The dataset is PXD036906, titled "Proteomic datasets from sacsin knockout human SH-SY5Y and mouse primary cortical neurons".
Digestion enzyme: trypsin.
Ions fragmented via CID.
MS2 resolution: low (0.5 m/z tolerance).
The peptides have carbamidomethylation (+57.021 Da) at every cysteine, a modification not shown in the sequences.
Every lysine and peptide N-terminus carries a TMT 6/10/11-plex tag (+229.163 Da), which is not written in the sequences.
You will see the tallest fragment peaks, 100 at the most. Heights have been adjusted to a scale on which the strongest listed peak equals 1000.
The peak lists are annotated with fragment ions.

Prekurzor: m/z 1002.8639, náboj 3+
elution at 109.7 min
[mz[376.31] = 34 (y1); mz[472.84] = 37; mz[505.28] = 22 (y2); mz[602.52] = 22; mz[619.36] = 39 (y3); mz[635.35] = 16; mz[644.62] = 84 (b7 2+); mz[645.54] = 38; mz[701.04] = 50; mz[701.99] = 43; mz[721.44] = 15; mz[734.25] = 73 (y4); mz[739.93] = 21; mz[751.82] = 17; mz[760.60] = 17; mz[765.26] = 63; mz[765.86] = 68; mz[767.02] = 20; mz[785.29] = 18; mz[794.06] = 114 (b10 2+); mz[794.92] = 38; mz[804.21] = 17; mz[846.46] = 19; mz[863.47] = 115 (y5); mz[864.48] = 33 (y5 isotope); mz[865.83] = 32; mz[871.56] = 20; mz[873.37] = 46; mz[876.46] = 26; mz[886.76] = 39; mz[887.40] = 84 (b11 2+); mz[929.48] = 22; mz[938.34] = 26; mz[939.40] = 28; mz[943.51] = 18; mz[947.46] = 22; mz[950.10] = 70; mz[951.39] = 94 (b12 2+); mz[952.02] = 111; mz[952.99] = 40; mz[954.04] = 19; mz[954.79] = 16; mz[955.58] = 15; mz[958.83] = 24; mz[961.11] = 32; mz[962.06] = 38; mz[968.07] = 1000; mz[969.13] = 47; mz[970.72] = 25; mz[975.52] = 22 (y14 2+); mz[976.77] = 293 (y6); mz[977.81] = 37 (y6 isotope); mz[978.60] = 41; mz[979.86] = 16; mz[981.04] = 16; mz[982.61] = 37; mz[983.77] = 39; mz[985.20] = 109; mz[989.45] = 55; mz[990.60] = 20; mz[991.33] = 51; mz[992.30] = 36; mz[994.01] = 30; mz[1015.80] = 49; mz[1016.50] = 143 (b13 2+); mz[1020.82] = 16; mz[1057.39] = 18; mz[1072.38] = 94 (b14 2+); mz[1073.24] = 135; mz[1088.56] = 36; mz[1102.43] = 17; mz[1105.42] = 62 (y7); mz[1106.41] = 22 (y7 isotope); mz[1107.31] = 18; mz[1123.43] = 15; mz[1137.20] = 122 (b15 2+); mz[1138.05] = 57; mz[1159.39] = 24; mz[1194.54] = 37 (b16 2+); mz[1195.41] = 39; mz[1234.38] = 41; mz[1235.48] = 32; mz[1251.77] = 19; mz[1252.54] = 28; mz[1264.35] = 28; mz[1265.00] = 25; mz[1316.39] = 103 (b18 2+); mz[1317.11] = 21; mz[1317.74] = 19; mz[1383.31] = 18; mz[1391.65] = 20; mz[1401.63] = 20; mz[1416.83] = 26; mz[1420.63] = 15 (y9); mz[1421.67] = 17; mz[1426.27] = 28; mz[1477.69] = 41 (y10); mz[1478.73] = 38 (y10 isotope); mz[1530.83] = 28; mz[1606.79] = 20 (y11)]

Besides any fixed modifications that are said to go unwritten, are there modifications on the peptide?
No modifications to list.

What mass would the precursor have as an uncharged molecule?
Take the m/z, subtract 1.00728, multiply what remains by 3, and you get 3005.570 Da.

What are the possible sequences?
KIEDLTELEGWEELEDNEK
Match probability: 99%

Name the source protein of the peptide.
DNA ligase 3 (Lig3, P97386), residues 157 to 175.

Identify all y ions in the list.
y1, y2, y3, y4, y5, y6, y7, y9, y10, y11 and y14.